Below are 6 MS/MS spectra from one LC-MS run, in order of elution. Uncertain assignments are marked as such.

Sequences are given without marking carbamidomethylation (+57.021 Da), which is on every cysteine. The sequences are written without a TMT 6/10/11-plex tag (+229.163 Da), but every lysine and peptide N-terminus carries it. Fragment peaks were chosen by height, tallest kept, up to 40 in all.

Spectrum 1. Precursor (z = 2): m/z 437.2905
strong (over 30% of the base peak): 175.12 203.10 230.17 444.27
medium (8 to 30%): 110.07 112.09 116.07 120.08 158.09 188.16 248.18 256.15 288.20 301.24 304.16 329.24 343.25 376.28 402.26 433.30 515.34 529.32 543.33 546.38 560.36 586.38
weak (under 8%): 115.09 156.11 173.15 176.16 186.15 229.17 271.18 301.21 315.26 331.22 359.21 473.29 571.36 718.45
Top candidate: no peptide assigned

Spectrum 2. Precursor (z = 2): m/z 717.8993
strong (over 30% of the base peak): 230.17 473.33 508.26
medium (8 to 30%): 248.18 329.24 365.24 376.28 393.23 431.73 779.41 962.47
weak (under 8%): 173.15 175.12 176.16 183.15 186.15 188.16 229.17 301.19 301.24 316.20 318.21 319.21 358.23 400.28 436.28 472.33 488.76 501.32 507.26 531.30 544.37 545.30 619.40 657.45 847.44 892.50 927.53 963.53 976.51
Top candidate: YDPLEDPK
Estimated confidence: 70%
Ions assigned:
- 473.33: y2
- 230.17: tag ion
- 508.26: b2
- 376.28: y1
- 393.23: b1
- 962.47: b6
- 365.24: a1
- 927.53: y6
- 847.44: b5

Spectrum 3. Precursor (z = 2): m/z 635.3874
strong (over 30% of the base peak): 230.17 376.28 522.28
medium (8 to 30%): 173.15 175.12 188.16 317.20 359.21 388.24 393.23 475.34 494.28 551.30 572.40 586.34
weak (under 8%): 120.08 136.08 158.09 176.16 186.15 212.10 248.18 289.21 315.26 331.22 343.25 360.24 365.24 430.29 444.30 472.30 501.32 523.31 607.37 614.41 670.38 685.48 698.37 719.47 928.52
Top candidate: SAYFPVK
Estimated confidence: 95%
PTMs: only the fixed ones | Calculated monoisotopic mass: 1268.7535 Da | Precursor mass error: +5.3 ppm | Intensity explained: 56% | Order not fixed by the main ion series: none
Ions assigned:
- 230.17: tag ion
- 376.28: y1
- 572.40: y3
- 388.24: b2
- 551.30: b3
- 317.20: b1
- 475.34: y2
- 523.31: a3
- 698.37: b4
- 136.08: imm(Y)
- 289.21: a1
- 360.24: a2
- 670.38: a4
- 120.08: imm(F)
- 719.47: y4

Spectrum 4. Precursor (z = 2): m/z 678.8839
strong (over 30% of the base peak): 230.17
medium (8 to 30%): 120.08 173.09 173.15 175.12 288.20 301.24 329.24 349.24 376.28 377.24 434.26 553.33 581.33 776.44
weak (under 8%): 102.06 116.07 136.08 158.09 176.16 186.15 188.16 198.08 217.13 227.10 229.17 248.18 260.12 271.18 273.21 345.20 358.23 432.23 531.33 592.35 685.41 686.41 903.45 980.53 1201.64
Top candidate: FGFPSSEK
Estimated confidence: 60%
Ions assigned:
- 230.17: tag ion
- 434.26: b2
- 376.28: y1
- 553.33: a3
- 377.24: b1
- 349.24: a1
- 776.44: y5
- 581.33: b3
- 120.08: imm(F)
- 592.35: y3
- 980.53: y7
- 102.06: imm(E)

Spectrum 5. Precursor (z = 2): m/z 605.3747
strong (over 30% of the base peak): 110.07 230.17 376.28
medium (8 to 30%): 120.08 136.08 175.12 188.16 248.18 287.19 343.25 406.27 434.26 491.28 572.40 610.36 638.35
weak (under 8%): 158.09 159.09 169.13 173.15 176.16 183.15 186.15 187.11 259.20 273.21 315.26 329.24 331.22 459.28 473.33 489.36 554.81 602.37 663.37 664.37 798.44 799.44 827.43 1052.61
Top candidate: GFGFPVK
Estimated confidence: 45%
Ions assigned:
- 230.17: tag ion
- 376.28: y1
- 572.40: y3
- 120.08: imm(F)
- 610.36: a4
- 491.28: b3
- 287.19: b1
- 638.35: b4
- 434.26: b2
- 406.27: a2
- 259.20: a1

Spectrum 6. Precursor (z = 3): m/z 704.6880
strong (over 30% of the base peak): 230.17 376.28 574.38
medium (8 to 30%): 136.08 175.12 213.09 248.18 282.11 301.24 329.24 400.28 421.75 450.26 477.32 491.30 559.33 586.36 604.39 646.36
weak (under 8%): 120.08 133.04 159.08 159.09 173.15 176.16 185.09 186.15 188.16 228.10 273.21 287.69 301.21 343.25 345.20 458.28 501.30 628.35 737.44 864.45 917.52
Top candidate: VAWYDNCPDSALDK
Estimated confidence: 95%
PTMs: only the fixed ones | Calculated monoisotopic mass: 2111.0399 Da | Precursor mass error: +1.1 ppm | Intensity explained: 54% | Order not fixed by the main ion series: Y4-D5, N6-A11
Ions assigned:
- 230.17: tag ion
- 376.28: y1
- 136.08: imm(Y)
- 400.28: b2
- 491.30: y2
- 329.24: b1
- 586.36: b3
- 604.39: y3
- 301.24: a1
- 159.09: imm(W)
- 864.45: b5
- 133.04: imm(C(cam))

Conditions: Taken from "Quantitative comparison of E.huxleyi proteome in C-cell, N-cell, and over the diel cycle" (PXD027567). The sample material stems from Emiliania huxleyi. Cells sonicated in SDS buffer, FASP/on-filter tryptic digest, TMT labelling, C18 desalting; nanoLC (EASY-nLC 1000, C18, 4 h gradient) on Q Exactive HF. Protease for the digest: trypsin. Acquisition: HCD on Q Exactive HF.